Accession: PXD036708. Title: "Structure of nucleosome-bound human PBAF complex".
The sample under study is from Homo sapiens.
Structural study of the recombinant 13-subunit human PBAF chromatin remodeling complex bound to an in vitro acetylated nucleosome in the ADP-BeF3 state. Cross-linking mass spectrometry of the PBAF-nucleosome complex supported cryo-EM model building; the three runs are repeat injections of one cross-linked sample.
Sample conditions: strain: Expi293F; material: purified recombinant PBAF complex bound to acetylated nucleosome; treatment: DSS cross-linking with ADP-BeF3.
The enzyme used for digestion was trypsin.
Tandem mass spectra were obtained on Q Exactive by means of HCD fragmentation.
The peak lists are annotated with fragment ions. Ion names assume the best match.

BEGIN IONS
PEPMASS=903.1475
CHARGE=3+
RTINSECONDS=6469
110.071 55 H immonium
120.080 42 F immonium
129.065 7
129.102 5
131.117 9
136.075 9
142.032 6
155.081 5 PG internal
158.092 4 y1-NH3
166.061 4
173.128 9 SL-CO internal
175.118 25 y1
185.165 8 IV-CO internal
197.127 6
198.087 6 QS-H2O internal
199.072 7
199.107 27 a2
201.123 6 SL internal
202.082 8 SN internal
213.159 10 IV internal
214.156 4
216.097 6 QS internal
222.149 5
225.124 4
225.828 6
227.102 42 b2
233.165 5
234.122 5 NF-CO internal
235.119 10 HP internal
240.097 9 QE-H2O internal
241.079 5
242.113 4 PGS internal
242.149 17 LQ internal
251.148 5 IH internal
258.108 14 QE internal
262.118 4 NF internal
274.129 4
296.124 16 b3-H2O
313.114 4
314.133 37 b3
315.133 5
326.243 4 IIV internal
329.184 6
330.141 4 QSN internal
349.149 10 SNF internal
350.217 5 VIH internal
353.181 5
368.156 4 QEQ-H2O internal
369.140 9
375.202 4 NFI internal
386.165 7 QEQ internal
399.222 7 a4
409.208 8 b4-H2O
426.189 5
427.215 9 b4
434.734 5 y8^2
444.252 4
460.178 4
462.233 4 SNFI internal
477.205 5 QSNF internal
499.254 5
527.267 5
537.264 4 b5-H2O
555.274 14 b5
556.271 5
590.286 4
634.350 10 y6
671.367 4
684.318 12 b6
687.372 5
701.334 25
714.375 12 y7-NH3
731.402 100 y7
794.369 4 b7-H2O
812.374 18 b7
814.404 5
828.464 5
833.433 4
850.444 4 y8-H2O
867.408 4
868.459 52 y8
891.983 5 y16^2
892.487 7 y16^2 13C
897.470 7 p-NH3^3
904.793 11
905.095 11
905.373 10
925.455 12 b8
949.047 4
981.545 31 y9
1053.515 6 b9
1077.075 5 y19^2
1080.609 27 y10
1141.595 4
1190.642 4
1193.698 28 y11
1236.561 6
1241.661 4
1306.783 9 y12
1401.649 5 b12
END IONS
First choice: PESLQEQIQSNFIIVIHPGSTTLR
Assignment confidence: 0.99
Other possibilities: -
Modifications: none
Calculated mass: 2706.4341 Da
Intensity explained: 76%
Backbone bonds with an ion: 16 of 23
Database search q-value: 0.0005
From protein: Actin-related protein 8 (ACTR8, Q9H981)
Species: Homo sapiens
Measured neutral mass: 2706.421 Da
Cleavage: one end was not made by the enzyme
Residues whose order the peaks leave open: P1-E2, S10-F12, G19-L23